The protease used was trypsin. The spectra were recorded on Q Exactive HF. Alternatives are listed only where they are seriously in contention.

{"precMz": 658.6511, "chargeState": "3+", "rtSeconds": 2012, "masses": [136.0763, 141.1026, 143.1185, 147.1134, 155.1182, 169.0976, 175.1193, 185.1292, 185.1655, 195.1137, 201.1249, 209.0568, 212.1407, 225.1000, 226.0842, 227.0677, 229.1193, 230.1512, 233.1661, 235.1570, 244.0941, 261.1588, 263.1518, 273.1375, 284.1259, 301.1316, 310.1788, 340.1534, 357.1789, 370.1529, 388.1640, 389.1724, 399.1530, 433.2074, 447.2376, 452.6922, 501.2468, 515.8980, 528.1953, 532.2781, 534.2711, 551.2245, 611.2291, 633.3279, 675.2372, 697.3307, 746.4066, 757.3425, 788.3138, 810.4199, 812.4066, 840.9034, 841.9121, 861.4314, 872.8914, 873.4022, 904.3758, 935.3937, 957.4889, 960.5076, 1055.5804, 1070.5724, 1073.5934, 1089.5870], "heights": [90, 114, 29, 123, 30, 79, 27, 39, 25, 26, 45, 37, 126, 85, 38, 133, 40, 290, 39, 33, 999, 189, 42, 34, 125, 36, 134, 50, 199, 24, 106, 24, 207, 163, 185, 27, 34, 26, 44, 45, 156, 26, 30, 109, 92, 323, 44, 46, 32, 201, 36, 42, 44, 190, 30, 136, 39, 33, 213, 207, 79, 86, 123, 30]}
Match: TKPADDEM[Oxidation]LFIYSHYK (0.99)
Modifications: oxidation on M8 | Precursor mass error: +3.7 ppm | Share of listed intensity explained: 42% | Bond coverage: 10 of 15 | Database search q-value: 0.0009
Peaks accounted for: 697.33 y5, 230.15 b2, 957.49 y7, 399.15 PADD internal, 810.42 y6, 447.24 y3, 534.27 y4, 310.18 y2, 212.14 b2-H2O, 284.13 PAD internal, 147.11 y1, 388.16 YSH internal, 675.24 PADDEM[Oxidation] internal, 136.08 immonium Y, 1070.57 y8, 757.34 b7, 528.20 PADDE internal, 904.38 b8, 501.25 IYSH internal, 452.69 b8^2+, 551.22 YSHY internal, 370.15 YSH-H2O internal